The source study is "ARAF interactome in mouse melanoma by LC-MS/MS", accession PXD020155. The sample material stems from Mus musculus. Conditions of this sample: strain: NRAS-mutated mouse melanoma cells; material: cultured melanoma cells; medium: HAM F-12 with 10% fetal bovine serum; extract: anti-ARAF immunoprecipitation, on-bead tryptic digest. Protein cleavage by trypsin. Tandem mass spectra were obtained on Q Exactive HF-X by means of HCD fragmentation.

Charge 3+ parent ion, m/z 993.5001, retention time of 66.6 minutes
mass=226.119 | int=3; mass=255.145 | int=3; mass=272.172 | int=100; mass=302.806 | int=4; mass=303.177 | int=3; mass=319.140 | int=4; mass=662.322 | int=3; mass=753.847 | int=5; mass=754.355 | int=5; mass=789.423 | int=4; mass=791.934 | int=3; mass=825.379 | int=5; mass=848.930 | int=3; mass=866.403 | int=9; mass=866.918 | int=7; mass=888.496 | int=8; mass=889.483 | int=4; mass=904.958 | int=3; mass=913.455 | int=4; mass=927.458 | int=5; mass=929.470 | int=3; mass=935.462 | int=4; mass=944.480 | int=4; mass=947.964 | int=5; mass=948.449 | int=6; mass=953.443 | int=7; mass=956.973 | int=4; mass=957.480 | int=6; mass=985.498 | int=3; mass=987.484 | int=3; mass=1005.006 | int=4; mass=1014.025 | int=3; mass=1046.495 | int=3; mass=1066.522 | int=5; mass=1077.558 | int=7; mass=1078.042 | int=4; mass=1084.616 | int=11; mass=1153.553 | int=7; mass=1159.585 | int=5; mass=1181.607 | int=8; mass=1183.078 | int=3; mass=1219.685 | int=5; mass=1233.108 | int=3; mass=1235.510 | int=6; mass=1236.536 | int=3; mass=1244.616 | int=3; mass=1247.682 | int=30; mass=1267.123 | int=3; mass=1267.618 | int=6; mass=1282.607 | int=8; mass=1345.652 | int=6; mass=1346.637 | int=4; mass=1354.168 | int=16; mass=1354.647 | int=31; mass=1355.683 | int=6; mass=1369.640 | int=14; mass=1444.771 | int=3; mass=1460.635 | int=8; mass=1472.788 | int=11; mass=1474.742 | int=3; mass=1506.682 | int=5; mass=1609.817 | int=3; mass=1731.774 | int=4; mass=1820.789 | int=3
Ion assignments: 272.172 (y2 +PR) | 662.322 (y5 +FQD) | 825.379 (y6 +Y) | 953.443 (y7 +Q) | 1066.522 (y8 +I) | 1153.553 (y9 +S) | 1282.607 (y10 +E) | 1369.640 (y11 +S) | 1506.682 (y12 +H) | 753.847 (y12++) | 1731.774 (y14 +PQ) | 866.403 (y14++) | 789.423 (b7) | 888.496 (b8 +V) | 1084.616 (b10 +PV) | 1247.682 (b11 +Y) | 1472.788 (b13 +PQ) | 1609.817 (b14 +H) | 848.930 (b15++ +S) | 913.455 (b16++ +E) | 956.973 (b17++ +S) | 1077.558 (b19++ +IQ) | 1354.168 (b23++) | 255.145 (y2-NH3) | 904.958 (b16-NH3++) | 947.964 (b17-H2O++) | 948.449 (b17-NH3++) | 1005.006 (b18-NH3++) | 1345.652 (b23-NH3++) | 987.484 (parent-H2O+++) | 226.119 (internal PQ) | 754.355 (y12++ iso1) | 957.480 (b17++ iso1)
Top hit: SSPFLTRVPVYPQHSESIQYFQDPR
ID confidence: 0.99
Formula: C136H200N36O40; Bonds covered: 13 of 24; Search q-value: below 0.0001; Protein match: Roquin-2 (Rc3h2, P0C090); Organism: Mus musculus; Precursor neutral mass: 2977.478 Da; Residues the ladder does not order: S1-R7, P9-V10, P12-Q13, F21-D23, P24-R25